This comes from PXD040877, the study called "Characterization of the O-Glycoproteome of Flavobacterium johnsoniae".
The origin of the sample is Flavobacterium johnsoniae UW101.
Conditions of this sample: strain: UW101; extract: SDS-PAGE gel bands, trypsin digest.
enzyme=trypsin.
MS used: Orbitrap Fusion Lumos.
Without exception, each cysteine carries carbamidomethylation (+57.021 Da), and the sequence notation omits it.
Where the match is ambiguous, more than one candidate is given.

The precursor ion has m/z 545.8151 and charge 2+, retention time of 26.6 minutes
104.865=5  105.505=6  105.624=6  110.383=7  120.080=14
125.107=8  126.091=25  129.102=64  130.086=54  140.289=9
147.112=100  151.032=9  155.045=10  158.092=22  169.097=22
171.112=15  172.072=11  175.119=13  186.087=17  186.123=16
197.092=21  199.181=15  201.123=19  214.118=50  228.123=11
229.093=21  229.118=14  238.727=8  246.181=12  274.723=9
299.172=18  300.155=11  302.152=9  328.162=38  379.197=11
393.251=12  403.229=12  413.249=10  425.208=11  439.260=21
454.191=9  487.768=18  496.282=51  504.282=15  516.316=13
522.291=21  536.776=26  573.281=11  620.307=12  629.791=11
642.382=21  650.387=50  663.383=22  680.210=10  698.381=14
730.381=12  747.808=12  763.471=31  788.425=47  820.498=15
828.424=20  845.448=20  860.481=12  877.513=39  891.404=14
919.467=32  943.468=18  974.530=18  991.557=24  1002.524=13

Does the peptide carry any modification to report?
No modifications to list.

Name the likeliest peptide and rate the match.
1) VNNLKEFVK [near certain, 99%]

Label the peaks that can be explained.
147.112 [y1]; 246.181 [y2]; 393.251 [y3]; 522.291 [y4]; 650.387 [y5]; 763.471 [y6]; 877.513 [y7]; 439.260 [y7(2+)]; 991.557 [y8]; 496.282 [y8(2+)]; 214.118 [b2]; 328.162 [b3]; 698.381 [b6]; 845.448 [b7]; 129.102 [y1-H2O]; 130.086 [y1-NH3]; 504.282 [y4-H2O]; 860.481 [y7-NH3]; 974.530 [y8-NH3]; 487.768 [y8-NH3(2+)]; 197.092 [b2-NH3]; 828.424 [b7-NH3]; 186.123 [a2]; 229.093 [int. NN]; 120.080 [immonium F]

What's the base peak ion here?
What appears at m/z 147.112 is y1, namely the last residue (K), charge 1+.

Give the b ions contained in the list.
b2, b3, b6 and b7.

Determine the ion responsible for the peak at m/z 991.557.
You are looking at y8 at m/z 991.557, which corresponds to the last 8 residues (NNLKEFVK), charge 1+.